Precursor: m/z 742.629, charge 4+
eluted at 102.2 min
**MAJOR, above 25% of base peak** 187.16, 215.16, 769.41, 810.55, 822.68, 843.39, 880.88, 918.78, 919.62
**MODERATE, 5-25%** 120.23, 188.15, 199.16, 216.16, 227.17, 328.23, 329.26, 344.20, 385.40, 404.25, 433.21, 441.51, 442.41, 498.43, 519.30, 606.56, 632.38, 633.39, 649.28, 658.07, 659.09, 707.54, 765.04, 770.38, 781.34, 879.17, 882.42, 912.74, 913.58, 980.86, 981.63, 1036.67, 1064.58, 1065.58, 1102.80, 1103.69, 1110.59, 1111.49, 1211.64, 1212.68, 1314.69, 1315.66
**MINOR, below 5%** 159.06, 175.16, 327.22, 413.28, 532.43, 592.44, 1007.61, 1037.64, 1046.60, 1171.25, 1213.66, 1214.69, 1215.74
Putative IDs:
  TLLIVSHDQGFLDDVCTDIIHLDTQR [very high, 99%]
Mods: none; Calculated mass: 2966.4808 Da; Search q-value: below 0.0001; Measured neutral mass: 2966.487 Da; Order taken from the database: T1-L2, V5-S6, D8-Q9, F11-L12, C16-T17, T24-Q25
What each peak is:
120.23  imm(F)
175.16  y1
187.16  a2
215.16  b2
328.23  b3
385.40  y6^2+
404.25  y3
413.28  a4
498.43  y8^2+
519.30  y4
606.56  b11^2+ or y10^2+
632.38  y5
633.39  y5 isotope
658.07  y11^2+
707.54  y12^2+
765.04  y13^2+
769.41  y6
770.38  y6 isotope
781.34  y20^3+
822.68  y14^2+
843.39  y22^3+
879.17  y15^2+ or b16^2+
880.88  y23^3+
882.42  y7
918.78  y24^3+
980.86  y17^2+
1007.61  b9
1046.60  b10-18
1064.58  b10
1065.58  b10 isotope
1102.80  y19^2+
1110.59  y9
1111.49  y9 isotope
1171.25  y20^2+
1211.64  y10 or b11
1314.69  y11
1315.66  y11 isotope

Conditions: The sample was sourced from Mus musculus. The sample: strain: TX1072 female embryonic stem cell line or derived clone; material: embryonic stem cell nuclear extract; extract: anti-FLAG immunoprecipitation, on-bead digest. The digest was prepared with trypsin. Run on Orbitrap Fusion, fragmented with HCD. Fragment masses are of low resolution, good to about 0.5 m/z.